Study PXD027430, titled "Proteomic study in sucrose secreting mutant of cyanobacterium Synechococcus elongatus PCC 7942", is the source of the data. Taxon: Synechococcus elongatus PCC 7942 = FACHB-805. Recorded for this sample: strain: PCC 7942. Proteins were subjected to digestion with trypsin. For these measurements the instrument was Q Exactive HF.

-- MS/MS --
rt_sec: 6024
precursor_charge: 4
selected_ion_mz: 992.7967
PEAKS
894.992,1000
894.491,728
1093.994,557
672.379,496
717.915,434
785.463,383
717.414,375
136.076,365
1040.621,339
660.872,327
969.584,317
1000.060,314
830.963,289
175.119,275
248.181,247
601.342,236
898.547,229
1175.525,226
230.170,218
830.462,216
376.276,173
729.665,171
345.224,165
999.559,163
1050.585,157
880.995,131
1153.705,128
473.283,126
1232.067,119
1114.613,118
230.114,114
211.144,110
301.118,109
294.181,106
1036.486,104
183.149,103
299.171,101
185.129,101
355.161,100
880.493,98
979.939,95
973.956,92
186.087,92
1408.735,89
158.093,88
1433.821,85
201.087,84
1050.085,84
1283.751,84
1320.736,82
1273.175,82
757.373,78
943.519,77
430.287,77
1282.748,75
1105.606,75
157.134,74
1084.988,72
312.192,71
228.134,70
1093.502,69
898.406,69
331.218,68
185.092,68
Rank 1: (tmt)-TVLTIYREDLPEQPLTQTTDAAEIAALLAQQGLR
Confidence: 99%
Formula: C172[13C]4H292N45[15N]O57; Mass error: +2.7 ppm; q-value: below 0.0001; From protein: Acireductone dioxygenase (mtnD, Q31QM9); Protein positions: 2-35; Precursor neutral mass: 3967.158 Da; Order taken from the database: L3-D9, P11-E12, P14-L15, Q17-A22, G32-L33
Peak identities: {"y1": 175.119, "y3": 345.224, "y4": 473.283, "y5": 601.342, "y6": 672.379, "y7": 785.463, "y8": 898.547, "y9": 969.584, "y10": 1040.621, "y11": 1153.705, "y12": 1282.748, "b1": 331.218, "b2": 430.287, "b9": 1320.736, "b9(2+)": 660.872, "b10": 1433.821, "b10(2+)": 717.414, "b12(2+)": 830.462, "b13(2+)": 894.491, "b15(2+)": 999.559, "b16(2+)": 1050.085, "y1-NH3": 158.093, "b17-NH3(2+)": 1105.606, "internal-IA-CO": 157.134, "internal-LP-CO": 183.149, "internal-IA": 185.129, "internal-QG": 186.087, "internal-AE": 201.087, "internal-LP": 211.144, "internal-TQ": 230.114, "internal-PLT-H2O": 294.181, "internal-QGL": 299.171, "internal-PLT": 312.192, "internal-PEQ": 355.161, "immonium Y": 136.076, "cleaved tag": 230.170, "b10(2+) M+1": 717.915, "b12(2+) M+1": 830.963, "b13(2+) M+1": 894.992, "b15(2+) M+1": 1000.060, "b16(2+) M+1": 1050.585, "y12 M+1": 1283.751}